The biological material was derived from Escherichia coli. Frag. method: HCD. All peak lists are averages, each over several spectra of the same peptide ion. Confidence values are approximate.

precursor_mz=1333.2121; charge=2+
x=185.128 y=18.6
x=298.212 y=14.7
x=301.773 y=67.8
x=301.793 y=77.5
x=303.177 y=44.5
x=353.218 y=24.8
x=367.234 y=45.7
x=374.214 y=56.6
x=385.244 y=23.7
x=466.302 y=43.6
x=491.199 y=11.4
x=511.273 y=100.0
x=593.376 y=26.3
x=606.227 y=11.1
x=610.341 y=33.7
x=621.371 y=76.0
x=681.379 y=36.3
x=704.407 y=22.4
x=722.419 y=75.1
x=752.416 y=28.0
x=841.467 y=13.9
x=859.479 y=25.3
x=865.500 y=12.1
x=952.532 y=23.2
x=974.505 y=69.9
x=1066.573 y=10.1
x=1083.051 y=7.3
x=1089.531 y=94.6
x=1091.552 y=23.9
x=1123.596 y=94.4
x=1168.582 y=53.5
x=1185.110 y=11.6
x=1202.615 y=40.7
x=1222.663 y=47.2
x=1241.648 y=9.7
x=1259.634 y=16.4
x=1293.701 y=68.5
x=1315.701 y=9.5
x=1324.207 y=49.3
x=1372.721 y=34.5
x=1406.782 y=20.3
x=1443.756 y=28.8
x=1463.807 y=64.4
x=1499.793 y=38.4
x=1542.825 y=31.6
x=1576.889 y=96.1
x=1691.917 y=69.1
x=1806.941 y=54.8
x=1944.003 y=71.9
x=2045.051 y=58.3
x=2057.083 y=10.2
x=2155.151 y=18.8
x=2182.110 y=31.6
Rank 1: AIISVHTHDDLGLAVGNSLAAVHAGAR [very strong, 99%]
Elemental formula: C115H189N37O36
Calculated monoisotopic mass: 2664.4096 Da
Bond coverage: 23 of 26
From protein: 2-isopropylmalate synthase (leuA, P09151)
Position in protein: 197-223
Order not shown by the fragments: A1-I2, G25-R27
Annotated peaks: [(185.128, "b2"), (298.212, "b3"), (303.177, "y3"), (367.234, "b4-H2O"), (374.214, "y4"), (385.244, "b4"), (466.302, "b5-H2O"), (491.199, "int HTHD"), (511.273, "y5"), (593.376, "a6"), (610.341, "y6"), (621.371, "b6"), (681.379, "y7"), (704.407, "b7-H2O"), (722.419, "b7"), (752.416, "y8"), (841.467, "b8-H2O"), (859.479, "b8"), (865.500, "y9"), (952.532, "y10"), (974.505, "b9"), (1066.573, "y11"), (1083.051, "y22-NH3 2+"), (1089.531, "b10"), (1091.552, "y22 2+"), (1123.596, "y12"), (1202.615, "b11"), (1222.663, "y13"), (1259.634, "b12"), (1293.701, "y14"), (1324.207, "p-H2O 2+"), (1372.721, "b13"), (1406.782, "y15"), (1443.756, "b14"), (1463.807, "y16"), (1542.825, "b15"), (1576.889, "y17"), (1691.917, "y18"), (1806.941, "y19"), (1944.003, "y20"), (2045.051, "y21"), (2155.151, "b22"), (2182.110, "y22")]